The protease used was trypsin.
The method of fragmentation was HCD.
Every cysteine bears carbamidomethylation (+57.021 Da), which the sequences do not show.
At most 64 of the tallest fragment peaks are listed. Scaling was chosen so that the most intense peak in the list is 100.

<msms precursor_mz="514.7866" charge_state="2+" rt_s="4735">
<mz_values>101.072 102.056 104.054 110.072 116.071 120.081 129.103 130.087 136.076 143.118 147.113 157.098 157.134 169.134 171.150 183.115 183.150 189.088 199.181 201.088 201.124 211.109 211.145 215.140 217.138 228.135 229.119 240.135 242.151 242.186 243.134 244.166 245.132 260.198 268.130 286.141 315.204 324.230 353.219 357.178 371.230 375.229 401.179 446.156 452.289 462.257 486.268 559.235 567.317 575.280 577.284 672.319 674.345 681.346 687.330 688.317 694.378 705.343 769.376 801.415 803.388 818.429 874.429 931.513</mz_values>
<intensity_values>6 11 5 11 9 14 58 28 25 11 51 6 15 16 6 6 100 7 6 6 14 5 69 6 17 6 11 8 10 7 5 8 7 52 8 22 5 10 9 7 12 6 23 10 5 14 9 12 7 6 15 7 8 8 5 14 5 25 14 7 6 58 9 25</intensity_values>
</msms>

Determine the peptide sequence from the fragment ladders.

The precursor has m/z 514.7866 and charge 2+, which gives a neutral mass of 1027.559 Da.

y ions: C-terminus first, starting mass water plus a proton (19.018):
y1 147.113: +128.095 = K
y2 260.198: +113.085 = L/I
y3 375.229: +115.031 = D
y4 462.257: +87.028 = S
y5 577.284: +115.027 = D
y6 705.343: +128.059 = Q
y7 818.429: +113.086 = L/I
y8 931.513: +113.084 = L/I
Interval from the last y ion to the full peptide (MH+): 97.05 = P

b ladder (N-terminus first), start = proton (1.007):
b2 211.145: +210.138 = perhaps L/I + P (order unknown)
b3 324.230: +113.085 = L/I
b4 452.289: +128.059 = Q
b5 567.317: +115.028 = D
b7 769.376: +202.059 = perhaps A + M, or D + S (order unknown)
End of the b ladder to MH+ - H2O: 241.18 = perhaps K + L/I (order unknown)

PLIQDSDLK matches; calculated mass 1027.555 Da. The steps do not tell L from I, so the letters chosen there are not shown by the ladders.

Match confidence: 99%
Peak annotations: 101.072: imm. Q, 129.103: y1-H2O, 130.087: y1-NH3, 147.113: y1, 183.150: a2, 201.124: DL-CO internal, 211.145: b2, 229.119: DL internal, 242.151: IQ internal, 242.186: y2-H2O, 260.198: y2, 324.230: b3, 357.178: IQD internal, 375.229: y3, 446.156: QDSD internal, 452.289: b4, 462.257: y4, 567.317: b5, 577.284: y5, 687.330: y6-H2O, 688.317: y6-NH3, 705.343: y6, 769.376: b7, 818.429: y7, 931.513: y8